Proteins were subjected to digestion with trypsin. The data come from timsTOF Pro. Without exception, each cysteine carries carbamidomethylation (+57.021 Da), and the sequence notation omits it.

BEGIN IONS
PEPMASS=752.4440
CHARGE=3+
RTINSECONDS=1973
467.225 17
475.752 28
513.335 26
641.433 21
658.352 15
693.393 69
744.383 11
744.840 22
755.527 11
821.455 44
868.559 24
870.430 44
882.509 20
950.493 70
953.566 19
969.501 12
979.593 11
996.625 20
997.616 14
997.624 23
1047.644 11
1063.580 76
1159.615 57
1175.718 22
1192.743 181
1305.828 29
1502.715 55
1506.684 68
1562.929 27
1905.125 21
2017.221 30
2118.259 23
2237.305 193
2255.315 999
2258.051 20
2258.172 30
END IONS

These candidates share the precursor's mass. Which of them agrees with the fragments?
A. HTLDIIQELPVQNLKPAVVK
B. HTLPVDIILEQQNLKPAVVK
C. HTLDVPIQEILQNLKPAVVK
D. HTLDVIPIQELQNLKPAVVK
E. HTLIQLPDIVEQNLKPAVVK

A, i.e. HTLDIIQELPVQNLKPAVVK.

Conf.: firm, 99%
Ions assigned: 467.225 = b4 | 475.752 = b8(2+) | 513.335 = y5 | 641.433 = y6 | 693.393 = b6 | 821.455 = b7 | 868.559 = y8 | 950.493 = b8 | 979.593 = y9-17 | 996.625 = y9 | 997.624 = y9 M+1 | 1063.580 = b9 | 1175.718 = y11-17 | 1192.743 = y11 | 1305.828 = y12 | 1562.929 = y14 | 2017.221 = y18 | 2118.259 = y19 | 2255.315 = prec